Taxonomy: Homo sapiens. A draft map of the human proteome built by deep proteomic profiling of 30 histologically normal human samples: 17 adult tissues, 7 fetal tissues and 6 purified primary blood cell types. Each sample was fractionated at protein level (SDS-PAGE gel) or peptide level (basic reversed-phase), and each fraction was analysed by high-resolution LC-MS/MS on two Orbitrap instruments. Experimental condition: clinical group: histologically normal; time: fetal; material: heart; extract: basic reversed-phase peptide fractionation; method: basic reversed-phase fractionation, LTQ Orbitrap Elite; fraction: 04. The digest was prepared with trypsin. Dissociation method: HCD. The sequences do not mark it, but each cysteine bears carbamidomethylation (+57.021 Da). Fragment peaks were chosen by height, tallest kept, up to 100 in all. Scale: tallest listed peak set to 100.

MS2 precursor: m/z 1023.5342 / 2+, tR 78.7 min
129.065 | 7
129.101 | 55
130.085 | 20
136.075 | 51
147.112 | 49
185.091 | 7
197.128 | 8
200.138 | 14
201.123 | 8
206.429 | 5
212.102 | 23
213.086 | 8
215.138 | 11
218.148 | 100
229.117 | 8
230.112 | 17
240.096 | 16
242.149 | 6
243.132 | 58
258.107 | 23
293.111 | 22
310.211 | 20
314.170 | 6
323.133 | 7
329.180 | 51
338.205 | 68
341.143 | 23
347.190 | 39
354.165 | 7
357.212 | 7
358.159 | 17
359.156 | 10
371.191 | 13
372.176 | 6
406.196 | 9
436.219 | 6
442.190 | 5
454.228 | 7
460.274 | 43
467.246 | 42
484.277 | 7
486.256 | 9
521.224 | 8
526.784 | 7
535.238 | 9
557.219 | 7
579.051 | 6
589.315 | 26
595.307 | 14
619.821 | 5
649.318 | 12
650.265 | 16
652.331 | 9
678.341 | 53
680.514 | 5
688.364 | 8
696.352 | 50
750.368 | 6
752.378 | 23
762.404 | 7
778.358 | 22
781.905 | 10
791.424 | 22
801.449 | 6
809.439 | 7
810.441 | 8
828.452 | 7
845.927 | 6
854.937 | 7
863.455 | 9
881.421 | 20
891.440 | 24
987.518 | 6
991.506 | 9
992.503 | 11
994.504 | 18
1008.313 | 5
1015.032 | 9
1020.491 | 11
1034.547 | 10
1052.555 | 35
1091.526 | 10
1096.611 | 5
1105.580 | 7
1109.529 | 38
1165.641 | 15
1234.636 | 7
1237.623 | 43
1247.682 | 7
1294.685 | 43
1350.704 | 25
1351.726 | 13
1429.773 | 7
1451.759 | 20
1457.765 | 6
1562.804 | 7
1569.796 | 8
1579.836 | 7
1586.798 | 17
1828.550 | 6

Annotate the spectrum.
[(129.101, "y1-H2O"), (130.085, "y1-NH3"), (136.075, "imm. Y"), (147.112, "y1"), (197.128, "a2"), (200.138, "y2-H2O"), (201.123, "y2-NH3"), (212.102, "internal QT-H2O"), (215.138, "internal TL"), (218.148, "y2"), (229.117, "internal DL"), (230.112, "internal QT"), (240.096, "internal EQ-H2O"), (243.132, "internal LE"), (258.107, "internal EQ"), (293.111, "internal EY"), (310.211, "a3"), (314.170, "internal LEA"), (329.180, "y3-H2O"), (338.205, "b3"), (341.143, "internal EQT-H2O"), (347.190, "y3"), (354.165, "internal ELE-H2O"), (357.212, "internal LKD"), (358.159, "internal DLE"), (359.156, "internal EQT"), (371.191, "internal LEQ"), (372.176, "internal ELE"), (406.196, "internal LEY"), (460.274, "y4"), (467.246, "b4"), (484.277, "internal LLEQ"), (486.256, "internal KDLE"), (521.224, "internal DLEY"), (526.784, "b9++"), (535.238, "internal LEYE"), (589.315, "y5"), (595.307, "b5"), (678.341, "b6-H2O"), (696.352, "b6"), (752.378, "y6"), (781.905, "y13-NH3++"), (791.424, "b7-H2O"), (809.439, "b7"), (845.927, "y14-H2O++"), (854.937, "y14++"), (881.421, "y7"), (994.504, "y8"), (1034.547, "b9-H2O"), (1052.555, "b9"), (1091.526, "y9-H2O"), (1109.529, "y9"), (1165.641, "b10"), (1237.623, "y10"), (1294.685, "b11"), (1350.704, "y11"), (1451.759, "y12"), (1562.804, "y13-NH3"), (1586.798, "b13")]

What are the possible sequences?
[Gln->pyro-Glu]-QLLEQTLKDLEYELEAK
P(correct): 99%

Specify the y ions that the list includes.
y1, y2, y3, y4, y5, y6, y7, y8, y9, y10, y11, y12 and y14.

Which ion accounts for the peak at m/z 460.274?
The peak at m/z 460.274 is assigned to y4, which represents the last 4 residues (LEAK), charge 1+.

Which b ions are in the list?
b3, b4, b5, b6, b7, b9, b10, b11 and b13.

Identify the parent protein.
Cingulin-like protein 1 (CGNL1, Q0VF96), residues 1036 to 1052.